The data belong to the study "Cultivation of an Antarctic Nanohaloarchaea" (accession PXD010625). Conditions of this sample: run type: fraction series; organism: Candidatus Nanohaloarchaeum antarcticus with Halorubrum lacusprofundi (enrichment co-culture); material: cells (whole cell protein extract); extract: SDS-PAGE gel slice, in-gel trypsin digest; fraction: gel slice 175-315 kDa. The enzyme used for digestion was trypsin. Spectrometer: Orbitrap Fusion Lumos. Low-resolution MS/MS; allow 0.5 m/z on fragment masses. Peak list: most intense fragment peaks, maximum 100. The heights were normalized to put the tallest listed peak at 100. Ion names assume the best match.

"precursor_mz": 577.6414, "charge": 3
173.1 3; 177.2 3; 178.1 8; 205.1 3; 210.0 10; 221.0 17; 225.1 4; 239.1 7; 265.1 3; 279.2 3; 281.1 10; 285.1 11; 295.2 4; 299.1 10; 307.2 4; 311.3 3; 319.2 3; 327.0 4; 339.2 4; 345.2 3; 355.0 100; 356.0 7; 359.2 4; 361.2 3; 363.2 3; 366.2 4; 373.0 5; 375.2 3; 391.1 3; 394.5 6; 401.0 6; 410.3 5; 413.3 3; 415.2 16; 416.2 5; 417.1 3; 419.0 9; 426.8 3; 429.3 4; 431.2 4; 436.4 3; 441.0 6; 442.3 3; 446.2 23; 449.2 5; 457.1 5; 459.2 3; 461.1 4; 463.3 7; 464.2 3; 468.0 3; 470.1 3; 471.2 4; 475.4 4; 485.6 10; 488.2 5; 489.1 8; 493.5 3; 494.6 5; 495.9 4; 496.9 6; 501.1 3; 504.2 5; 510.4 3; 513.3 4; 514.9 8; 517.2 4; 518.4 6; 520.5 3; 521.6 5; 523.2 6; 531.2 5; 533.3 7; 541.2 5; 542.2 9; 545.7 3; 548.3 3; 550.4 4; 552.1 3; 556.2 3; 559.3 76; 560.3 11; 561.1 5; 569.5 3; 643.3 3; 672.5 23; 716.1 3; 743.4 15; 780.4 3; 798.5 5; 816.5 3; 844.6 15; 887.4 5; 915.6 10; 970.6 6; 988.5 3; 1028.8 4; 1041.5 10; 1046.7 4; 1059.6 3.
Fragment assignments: 359.2 y3+ +LAR; 446.2 y4+ +S; 559.3 y5+ +L; 672.5 y6+ +L; 844.6 y8+ +TA; 915.6 y9+ +A; 1046.7 y10+ +M; 173.1 b2+ +DG; 816.5 b9+; 887.4 b10+ +A; 988.5 b11+ +T; 1059.6 b12+ +A; 542.2 y5-NH3+; 1041.5 b12-H2O+; 743.4 y7+ or b16++; 560.3 y5+ iso1
Hits:
1) DGPSAGVTMATALLSLAR (secure)
Mass error: -0.5 ppm
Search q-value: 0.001